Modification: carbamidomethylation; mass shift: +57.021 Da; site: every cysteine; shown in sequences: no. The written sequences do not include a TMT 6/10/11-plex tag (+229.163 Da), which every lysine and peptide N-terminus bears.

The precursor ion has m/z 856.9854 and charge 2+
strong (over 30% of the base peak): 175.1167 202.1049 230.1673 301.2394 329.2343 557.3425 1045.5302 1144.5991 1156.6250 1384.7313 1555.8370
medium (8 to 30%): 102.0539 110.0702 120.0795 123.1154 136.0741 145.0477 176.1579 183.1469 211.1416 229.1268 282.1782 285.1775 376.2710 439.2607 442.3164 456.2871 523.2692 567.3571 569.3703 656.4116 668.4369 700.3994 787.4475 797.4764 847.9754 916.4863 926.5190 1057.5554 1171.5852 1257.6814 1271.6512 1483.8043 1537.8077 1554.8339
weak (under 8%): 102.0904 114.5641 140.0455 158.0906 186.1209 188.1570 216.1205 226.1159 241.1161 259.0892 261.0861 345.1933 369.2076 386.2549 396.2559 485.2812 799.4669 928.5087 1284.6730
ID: VLDVMEEVIPIAR (highly likely)
Formula: C74[13C]4H134N17[15N]O22S | Precursor mass error: -10.7 ppm | Explained intensity: 66% | Bonds covered: 10 of 12 | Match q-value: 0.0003 | Source protein: polyribonucleotide nucleotidyltransferase (NEMVEDRAFT_v1g30443, A7RP27) | Organism: Nematostella vectensis | Neutral mass: 1711.956 Da
Interpreted peaks:
mz,ion
102.05,E immonium
158.09,y(1)-NH3
175.12,y(1)
183.15,int IP-CO
211.14,int IP
229.13,y(2)-NH3
230.17,tag ion
259.09,int EE
261.09,int ME
282.18,int PIA
301.24,a(1)
329.23,b(1)
439.26,y(4)-NH3
442.32,b(2)
456.29,y(4)
557.34,b(3)
569.37,y(5)
656.41,b(4)
668.44,y(6)
787.45,b(5)
797.48,y(7)
847.98,precursor-H2O^2
916.49,b(6)
926.52,y(8)
1045.53,b(7)
1057.56,y(9)
1144.60,b(8)
1156.63,y(10)
1257.68,b(9)
1271.65,y(11)
1384.73,y(12)

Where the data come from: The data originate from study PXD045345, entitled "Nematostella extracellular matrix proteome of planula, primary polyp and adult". The sample derives from Nematostella vectensis. The peptides come from proteins digested with trypsin. For these measurements the instrument was Q Exactive.